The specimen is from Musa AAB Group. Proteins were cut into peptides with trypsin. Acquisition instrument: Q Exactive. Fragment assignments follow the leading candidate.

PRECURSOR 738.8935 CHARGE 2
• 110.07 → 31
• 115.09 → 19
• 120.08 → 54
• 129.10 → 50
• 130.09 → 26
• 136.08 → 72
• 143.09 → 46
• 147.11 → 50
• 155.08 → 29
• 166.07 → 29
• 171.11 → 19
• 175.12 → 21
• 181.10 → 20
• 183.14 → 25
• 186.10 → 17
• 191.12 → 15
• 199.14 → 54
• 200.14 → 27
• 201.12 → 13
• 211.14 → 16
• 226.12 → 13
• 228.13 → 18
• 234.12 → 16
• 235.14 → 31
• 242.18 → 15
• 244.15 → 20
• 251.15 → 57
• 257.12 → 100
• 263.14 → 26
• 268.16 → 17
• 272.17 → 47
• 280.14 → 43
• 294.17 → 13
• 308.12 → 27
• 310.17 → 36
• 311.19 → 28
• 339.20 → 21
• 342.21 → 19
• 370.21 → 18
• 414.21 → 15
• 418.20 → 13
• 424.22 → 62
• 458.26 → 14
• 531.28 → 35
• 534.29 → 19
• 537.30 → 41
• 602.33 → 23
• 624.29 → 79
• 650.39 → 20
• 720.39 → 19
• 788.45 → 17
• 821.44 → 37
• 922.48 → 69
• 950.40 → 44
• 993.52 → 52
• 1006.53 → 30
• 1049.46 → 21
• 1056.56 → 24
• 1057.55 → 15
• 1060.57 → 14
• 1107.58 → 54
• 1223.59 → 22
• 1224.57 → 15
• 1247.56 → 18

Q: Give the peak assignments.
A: 147.11 is y1 +K; 310.17 is y2 +Y; 424.22 is y3 +N; 537.30 is y4 +I; 650.39 is y5 +I; 1006.53 is y8 +NNQ; 1107.58 is y9 +T; 257.12 is b3 +AAN; 370.21 is b4 +L; 129.10 is y1-H2O; 130.09 is y1-NH3; 602.33 is y10-NH3^2; 922.48 is b9-H2O; 115.09 is a2; 342.21 is a4; 136.08 is imm(Y)

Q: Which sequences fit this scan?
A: AANLTNNQIINYK [secure, 99%]

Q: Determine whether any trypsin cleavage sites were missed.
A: Missed cleavages: none.

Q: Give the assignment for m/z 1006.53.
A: m/z 1006.53, ion y8, the last 8 residues (NNQIINYK), charge 1+.

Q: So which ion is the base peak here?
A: The signal at m/z 257.12 corresponds to b3, namely the first 3 residues (AAN), charge 1+.

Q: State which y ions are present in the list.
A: y1, y2, y3, y4, y5, y8 and y9.